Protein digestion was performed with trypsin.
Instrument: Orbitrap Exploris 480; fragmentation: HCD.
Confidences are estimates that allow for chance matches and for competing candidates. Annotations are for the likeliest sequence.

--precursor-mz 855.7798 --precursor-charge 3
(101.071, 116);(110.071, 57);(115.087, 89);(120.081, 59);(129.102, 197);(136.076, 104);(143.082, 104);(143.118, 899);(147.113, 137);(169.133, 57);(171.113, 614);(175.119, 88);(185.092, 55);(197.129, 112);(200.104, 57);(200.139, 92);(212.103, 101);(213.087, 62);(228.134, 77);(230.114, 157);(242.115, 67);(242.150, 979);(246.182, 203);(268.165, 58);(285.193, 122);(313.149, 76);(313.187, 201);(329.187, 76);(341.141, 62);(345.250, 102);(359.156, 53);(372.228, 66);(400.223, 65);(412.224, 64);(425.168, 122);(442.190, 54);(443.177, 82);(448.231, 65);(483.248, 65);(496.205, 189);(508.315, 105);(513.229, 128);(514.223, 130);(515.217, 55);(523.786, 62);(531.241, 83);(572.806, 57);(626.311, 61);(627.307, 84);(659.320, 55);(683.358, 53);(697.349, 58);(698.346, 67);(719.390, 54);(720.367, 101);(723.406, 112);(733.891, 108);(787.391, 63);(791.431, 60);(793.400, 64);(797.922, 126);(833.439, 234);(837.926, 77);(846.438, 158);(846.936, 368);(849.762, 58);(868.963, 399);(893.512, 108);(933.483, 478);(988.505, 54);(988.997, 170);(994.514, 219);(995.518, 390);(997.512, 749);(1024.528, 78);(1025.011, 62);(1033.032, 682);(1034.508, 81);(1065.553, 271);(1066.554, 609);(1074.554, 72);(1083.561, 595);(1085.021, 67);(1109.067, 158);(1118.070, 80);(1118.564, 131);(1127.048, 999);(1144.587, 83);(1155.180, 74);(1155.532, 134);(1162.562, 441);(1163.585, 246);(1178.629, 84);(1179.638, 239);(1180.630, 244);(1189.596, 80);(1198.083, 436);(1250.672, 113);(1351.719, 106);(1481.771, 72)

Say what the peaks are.
147.113 -> y1 +K, 246.182 -> y2 +V, 345.250 -> y3 +V, 508.315 -> y4 +Y, 723.406 -> y6 +SQ, 893.512 -> y8 +GL, 683.358 -> y12++, 733.891 -> y13++ +T, 797.922 -> y14++ +Q, 833.439 -> y15++ +A, 868.963 -> y16++ +A, 933.483 -> y17++ +E, 997.512 -> y18++ +Q, 1033.032 -> y19++ +A, 1083.561 -> y20++ +T, 171.113 -> b2 +GI, 242.150 -> b3 +A, 313.187 -> b4 +A, 400.223 -> b5 +S, 129.102 -> y1-H2O, 988.505 -> y18-H2O++, 988.997 -> y18-NH3++, 1024.528 -> y19-NH3++, 1074.554 -> y20-H2O++, 1118.070 -> y21-H2O++, 1118.564 -> y21-NH3++, 1189.596 -> y23-NH3++, 483.248 -> b6-H2O, 143.118 -> a2, 285.193 -> a4, 849.762 -> precursor-H2O+++, 115.087 -> internal-AA-CO, 143.082 -> internal-AA, 200.104 -> internal-AQ, 101.071 -> immonium Q, 136.076 -> immonium Y

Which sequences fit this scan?
GIAASTAQEAAQTARNMGLSQYVVK
Probability correct: 0.99
Could also be: nothing close
Probable co-eluting peptide: QTETAIAFGATGIGLCR, 2+, precursor 854.94. Ions: 175.119 -> y1, 230.114 -> b2, 359.156 -> b3, 448.231 -> y4, 531.241 -> b5, 719.390 -> y7, 994.514 -> y10, 1065.553 -> y11, 1178.629 -> y12